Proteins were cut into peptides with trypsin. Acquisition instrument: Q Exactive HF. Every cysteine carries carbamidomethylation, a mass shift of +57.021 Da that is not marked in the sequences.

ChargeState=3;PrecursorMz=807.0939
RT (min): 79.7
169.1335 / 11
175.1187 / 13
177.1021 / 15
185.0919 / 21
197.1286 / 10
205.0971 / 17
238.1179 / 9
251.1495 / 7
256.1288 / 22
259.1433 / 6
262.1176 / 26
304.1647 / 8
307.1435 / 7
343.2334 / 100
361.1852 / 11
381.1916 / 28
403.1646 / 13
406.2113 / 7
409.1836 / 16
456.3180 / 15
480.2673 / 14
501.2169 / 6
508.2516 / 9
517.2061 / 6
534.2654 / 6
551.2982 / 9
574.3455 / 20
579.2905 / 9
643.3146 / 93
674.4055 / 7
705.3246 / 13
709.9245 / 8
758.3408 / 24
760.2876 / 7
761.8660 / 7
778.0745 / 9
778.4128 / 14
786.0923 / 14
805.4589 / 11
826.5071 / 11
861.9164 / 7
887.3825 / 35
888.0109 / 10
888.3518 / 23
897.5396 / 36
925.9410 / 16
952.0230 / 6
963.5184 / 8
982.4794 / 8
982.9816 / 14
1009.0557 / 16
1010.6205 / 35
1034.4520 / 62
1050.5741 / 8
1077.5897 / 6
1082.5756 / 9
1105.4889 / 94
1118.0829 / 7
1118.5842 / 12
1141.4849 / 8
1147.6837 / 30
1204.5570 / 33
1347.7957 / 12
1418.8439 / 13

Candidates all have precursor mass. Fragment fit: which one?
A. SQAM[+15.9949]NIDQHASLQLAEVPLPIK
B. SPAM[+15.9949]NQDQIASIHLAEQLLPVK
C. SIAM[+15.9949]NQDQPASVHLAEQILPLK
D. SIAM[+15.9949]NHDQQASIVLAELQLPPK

It is B, SPAM[+15.9949]NQDQIASIHLAEQLLPVK. For the b and y ions, the match counts are 0 for A, 27 for B, 4 for C and 0 for D.

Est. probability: 98%
Peaks accounted for: 169.1335: int. PV-CO; 185.0919: b2; 197.1286: int. PV; 238.1179: b3-H2O; 251.1495: int. IH; 256.1288: b3; 343.2334: y3; 403.1646: b4; 456.3180: y4; 517.2061: b5; 574.3455: y10^2+; 674.4055: y12^2+; 705.3246: b13^2+; 709.9245: y13^2+; 760.2876: b7; 761.8660: b14^2+; 826.5071: y7; 861.9164: b16^2+; 888.0109: y16^2+; 888.3518: b8; 897.5396: y8; 925.9410: b17^2+; 952.0230: y17^2+; 982.4794: b18^2+; 982.9816: b18^2+ isotope; 1009.0557: y18^2+; 1010.6205: y9; 1050.5741: y19-CH4SO^2+; 1082.5756: y19^2+; 1118.0829: y20^2+; 1118.5842: y20^2+ isotope; 1141.4849: b11-H2O; 1147.6837: y10; 1347.7957: y12; 1418.8439: y13
Probable co-eluting peptide: GFGFVAFEDPNAADR, charge 2, m/z 806.87; its peaks: 175.1187: y1; 205.0971: b2; 262.1176: b3; 361.1852: y3; 409.1836: b4; 508.2516: b5; 579.2905: b6; 643.3146: y6; 758.3408: y7; 887.3825: y8; 1034.4520: y9; 1105.4889: y10; 1204.5570: y11